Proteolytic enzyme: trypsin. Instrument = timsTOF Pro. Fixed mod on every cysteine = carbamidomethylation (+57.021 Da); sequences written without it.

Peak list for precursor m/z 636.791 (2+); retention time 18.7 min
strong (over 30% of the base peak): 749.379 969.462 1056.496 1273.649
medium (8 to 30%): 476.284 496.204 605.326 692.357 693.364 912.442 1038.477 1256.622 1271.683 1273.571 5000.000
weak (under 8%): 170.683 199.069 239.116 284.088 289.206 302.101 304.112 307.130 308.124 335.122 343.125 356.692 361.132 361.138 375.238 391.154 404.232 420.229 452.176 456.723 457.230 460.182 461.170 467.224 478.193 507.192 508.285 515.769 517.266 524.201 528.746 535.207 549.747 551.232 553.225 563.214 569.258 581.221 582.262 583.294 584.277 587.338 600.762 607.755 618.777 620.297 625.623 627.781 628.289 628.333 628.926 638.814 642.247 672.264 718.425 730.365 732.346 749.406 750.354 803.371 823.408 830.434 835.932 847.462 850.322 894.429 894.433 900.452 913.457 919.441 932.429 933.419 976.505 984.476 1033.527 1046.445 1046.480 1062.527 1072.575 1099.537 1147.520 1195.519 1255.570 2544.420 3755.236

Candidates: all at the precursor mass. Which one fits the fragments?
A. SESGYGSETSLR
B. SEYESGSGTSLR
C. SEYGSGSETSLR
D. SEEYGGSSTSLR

A, that is, SESGYGSETSLR.

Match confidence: confident
Peak assignments: 199.07: b2-H2O+; 304.11: b3+; 308.12: internal SGY; 343.13: b4-H2O+; 361.14: b4+; 375.24: y3+; 456.72: y8++; 476.28: y4+; 496.20: a5+; 524.20: b5+; 528.75: y10++; 553.23: a6+; 563.21: b6-H2O+; 581.22: b6+; 584.28: y11-H2O++; 605.33: y5+; 627.78: precursor-H2O++; 692.36: y6+; 732.35: y7-NH3+; 749.38: y7+; 894.43: y8-H2O+; 912.44: y8+; 969.46: y9+; 1038.48: y10-H2O+; 1056.50: y10+